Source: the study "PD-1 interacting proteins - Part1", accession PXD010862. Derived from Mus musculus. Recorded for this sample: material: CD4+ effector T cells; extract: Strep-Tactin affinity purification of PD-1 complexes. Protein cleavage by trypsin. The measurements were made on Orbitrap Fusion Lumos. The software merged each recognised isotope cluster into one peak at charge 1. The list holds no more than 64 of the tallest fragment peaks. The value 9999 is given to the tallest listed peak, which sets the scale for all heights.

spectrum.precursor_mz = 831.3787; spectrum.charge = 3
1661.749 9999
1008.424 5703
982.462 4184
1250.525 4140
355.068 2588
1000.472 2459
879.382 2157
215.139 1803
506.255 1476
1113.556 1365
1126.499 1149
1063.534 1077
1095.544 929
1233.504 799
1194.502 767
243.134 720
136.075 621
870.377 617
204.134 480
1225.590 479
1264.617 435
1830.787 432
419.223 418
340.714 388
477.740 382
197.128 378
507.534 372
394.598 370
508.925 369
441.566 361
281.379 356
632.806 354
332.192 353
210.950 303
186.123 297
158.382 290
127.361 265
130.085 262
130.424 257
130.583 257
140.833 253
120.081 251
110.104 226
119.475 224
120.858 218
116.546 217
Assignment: EIETYHNLLEGGQED(-18.01)FESSGAGK
Est. probability: 20%
Close rivals: EIETYHNLLEGGQEDFE(-18.01)SSGAGK (prob. 20%); something unlisted (prob. 60%)
Positional isomers that this scan does not fully resolve.
Ions assigned (best match): 1008.424 [y10]; 982.462 [b8-H2O]; 1250.525 [y13]; 1000.472 [b8]; 879.382 [y9]; 215.139 [a2]; 506.255 [y6]; 1113.556 [b9]; 1095.544 [b9-H2O]; 1233.504 [y13-NH3]; 243.134 [b2]; 136.075 [imm. Y]; 204.134 [y2]; 419.223 [y5]; 332.192 [y4]; 186.123 [y2-H2O]; 130.085 [y1-NH3]; 120.081 [imm. F]